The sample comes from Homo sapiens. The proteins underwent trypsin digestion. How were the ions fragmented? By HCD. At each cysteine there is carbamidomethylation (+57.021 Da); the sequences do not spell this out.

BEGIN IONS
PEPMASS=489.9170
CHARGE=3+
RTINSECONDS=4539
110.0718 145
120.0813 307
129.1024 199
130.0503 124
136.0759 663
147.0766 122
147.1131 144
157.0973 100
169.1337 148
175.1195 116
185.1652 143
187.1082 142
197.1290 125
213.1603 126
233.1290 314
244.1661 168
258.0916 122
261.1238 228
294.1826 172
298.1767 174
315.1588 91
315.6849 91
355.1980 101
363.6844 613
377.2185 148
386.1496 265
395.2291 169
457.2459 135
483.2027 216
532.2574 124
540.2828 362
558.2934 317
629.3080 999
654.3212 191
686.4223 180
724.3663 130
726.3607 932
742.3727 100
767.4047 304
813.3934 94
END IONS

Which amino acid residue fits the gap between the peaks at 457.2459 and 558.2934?
The peaks are 101.0475 apart, matching threonine (T) with residue mass 101.0477.

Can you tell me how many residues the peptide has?
The peptide is 13 residues long.

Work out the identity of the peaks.
147.1131 y(1)+ +K, 244.1661 y(2)+ +P, 532.2574 y(4)+ +CQ, 629.3080 y(5)+ +P, 315.1588 y(5)++, 726.3607 y(6)+ +P, 363.6844 y(6)++, 813.3934 y(7)+ +S, 261.1238 b(2)+ +YP, 457.2459 b(4)+ +PV, 558.2934 b(5)+ +T, 742.3727 b(7)+ +PS, 129.1024 y(1)-H2O+, 355.1980 y(3)-NH3+, 540.2828 b(5)-H2O+, 724.3663 b(7)-H2O+, 233.1290 a(2)+, 169.1337 internal PV-CO, 197.1290 internal PV, 258.0916 internal PC, 294.1826 internal PPV, 298.1767 internal PVT, 386.1496 internal PCQ, 395.2291 internal PPVT, 483.2027 internal PPCQ, 136.0759 immonium Y

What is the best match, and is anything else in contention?
YPPVTPSPPCQPK (98%)

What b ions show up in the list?
b2, b4, b5 and b7.